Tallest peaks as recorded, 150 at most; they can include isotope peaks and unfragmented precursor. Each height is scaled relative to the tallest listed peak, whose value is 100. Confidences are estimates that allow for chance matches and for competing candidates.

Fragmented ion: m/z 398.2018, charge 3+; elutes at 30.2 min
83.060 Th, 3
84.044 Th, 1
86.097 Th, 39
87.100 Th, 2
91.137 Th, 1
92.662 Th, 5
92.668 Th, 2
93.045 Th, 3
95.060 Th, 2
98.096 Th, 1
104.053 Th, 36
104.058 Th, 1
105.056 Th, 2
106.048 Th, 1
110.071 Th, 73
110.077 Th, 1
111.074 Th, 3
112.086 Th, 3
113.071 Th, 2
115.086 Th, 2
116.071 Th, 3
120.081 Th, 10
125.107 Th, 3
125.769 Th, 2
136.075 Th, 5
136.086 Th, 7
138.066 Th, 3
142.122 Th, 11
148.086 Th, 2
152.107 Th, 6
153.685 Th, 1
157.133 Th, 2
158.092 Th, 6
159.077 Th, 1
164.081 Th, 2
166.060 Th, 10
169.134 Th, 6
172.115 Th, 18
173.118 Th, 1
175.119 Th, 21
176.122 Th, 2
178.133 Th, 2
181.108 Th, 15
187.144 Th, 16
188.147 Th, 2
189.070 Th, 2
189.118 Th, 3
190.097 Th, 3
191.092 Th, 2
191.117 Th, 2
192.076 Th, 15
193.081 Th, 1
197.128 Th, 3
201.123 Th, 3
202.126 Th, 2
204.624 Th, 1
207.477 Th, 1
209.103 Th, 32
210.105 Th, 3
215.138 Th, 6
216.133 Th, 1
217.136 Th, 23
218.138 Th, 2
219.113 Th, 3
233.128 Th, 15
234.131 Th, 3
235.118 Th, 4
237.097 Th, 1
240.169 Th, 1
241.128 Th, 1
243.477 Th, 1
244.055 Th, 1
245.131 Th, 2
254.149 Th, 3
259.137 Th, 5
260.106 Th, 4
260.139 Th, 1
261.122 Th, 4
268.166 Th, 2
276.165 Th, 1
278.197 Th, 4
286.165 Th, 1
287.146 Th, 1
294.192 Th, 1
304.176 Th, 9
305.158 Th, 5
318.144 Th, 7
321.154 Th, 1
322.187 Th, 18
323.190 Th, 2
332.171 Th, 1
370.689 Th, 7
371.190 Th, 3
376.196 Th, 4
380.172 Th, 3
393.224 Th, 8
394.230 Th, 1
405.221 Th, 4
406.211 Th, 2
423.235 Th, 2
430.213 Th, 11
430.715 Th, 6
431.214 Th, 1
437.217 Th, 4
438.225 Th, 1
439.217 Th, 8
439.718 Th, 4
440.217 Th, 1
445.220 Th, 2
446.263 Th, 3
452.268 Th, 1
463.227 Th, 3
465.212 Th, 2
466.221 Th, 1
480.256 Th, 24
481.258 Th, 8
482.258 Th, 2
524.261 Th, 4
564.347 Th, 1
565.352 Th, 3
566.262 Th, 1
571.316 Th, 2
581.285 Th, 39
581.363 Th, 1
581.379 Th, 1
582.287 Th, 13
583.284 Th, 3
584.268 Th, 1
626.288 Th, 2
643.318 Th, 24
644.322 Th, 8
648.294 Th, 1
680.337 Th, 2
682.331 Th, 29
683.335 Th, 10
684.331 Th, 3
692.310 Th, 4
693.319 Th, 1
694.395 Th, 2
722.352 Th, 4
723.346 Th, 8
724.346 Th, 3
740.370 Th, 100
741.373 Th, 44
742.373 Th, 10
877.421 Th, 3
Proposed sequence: MLAHPYGFTR
Confidence: 0.98
Next best: none
PTMs: none; Formula: C55H81N15O13S; Calculated monoisotopic mass: 1191.5859 Da; Precursor error: -1.9 ppm; Share of listed intensity explained: 64%; Bonds covered: 8 of 9; Cleavage: one end was not made by the enzyme
Ion assignments: 86.097 [L/I immonium], 87.100 [L/I immonium iso1], 104.053 [M immonium], 105.056 [M immonium iso1], 110.071 [H immonium], 111.074 [H immonium iso1], 112.086 [R-NH3 immonium], 120.081 [F immonium], 136.075 [Y immonium], 158.092 [y1-NH3], 175.119 [y1], 176.122 [y1 iso1], 181.108 [internal AH-CO], 209.103 [internal AH], 210.105 [internal AH iso1], 217.136 [a2], 218.138 [a2 iso1], 233.128 [internal PY-CO], 234.131 [internal PY-CO iso1], 235.118 [internal HP], 245.131 [b2], 259.137 [y2-NH3], 260.139 [y2-NH3 iso1], 261.122 [internal PY], 276.165 [y2], 318.144 [internal PYG], 322.187 [internal LAH], 323.190 [internal LAH iso1], 370.689 [y6 2+], 371.190 [y6 2+ iso1], 405.221 [y3-H2O], 406.211 [y3-NH3], 423.235 [y3], 430.213 [y7-H2O 2+], 430.715 [y7-H2O 2+ iso1], 431.214 [y7-H2O 2+ iso2], 439.217 [y7 2+], 439.718 [y7 2+ iso1], 440.217 [y7 2+ iso2], 463.227 [y4-NH3], 465.212 [internal PYGF], 466.221 [internal PYGF iso1], 480.256 [y4], 481.258 [y4 iso1], 482.258 [y4 iso2], 566.262 [internal PYGFT], 626.288 [y5-NH3], 643.318 [y5], 644.322 [y5 iso1], 723.346 [y6-NH3], 724.346 [y6-NH3 iso1], 740.370 [y6], 741.373 [y6 iso1], 742.373 [y6 iso2], 877.421 [y7]

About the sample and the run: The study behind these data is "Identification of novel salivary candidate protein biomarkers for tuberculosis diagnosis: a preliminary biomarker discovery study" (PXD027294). This one is from Homo sapiens. Saliva from people presenting with symptoms suggestive of tuberculosis was profiled by label-free shotgun proteomics to find candidate diagnostic protein biomarkers. Eleven confirmed TB cases were age-matched with eleven patients with other respiratory diseases, and pooled TB and non-TB samples were also run. Recorded for this sample: material: saliva. The peptides result from digestion with trypsin. Instrument used: Q Exactive. Fragmentation used: HCD.